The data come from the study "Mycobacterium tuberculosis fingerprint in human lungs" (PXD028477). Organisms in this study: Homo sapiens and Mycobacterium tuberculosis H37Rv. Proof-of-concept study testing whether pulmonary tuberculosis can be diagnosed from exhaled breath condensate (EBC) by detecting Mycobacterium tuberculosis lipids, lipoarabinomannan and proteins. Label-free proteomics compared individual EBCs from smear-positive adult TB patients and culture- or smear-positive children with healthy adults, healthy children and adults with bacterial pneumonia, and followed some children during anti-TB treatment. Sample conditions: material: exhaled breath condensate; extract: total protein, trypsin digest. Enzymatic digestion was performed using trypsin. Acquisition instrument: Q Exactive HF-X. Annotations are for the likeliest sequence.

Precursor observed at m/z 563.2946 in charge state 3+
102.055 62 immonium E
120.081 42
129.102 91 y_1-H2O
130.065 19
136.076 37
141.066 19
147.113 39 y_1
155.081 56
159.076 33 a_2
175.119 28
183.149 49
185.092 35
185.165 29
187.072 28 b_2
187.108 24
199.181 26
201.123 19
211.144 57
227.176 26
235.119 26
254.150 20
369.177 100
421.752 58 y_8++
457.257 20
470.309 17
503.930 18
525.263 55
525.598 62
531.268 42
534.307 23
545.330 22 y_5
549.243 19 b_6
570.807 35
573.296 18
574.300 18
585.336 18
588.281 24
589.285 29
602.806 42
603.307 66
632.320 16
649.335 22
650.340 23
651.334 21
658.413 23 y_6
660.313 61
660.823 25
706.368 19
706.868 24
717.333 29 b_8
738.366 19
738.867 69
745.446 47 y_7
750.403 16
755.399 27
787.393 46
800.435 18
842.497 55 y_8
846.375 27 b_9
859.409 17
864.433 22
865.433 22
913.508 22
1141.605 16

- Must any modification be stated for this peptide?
  Nope.

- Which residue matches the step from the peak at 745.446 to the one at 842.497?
  The difference is 97.051, which corresponds to proline (P), residue mass 97.053.

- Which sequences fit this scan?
  - ADPHAGPAEPSIGDLIK	very high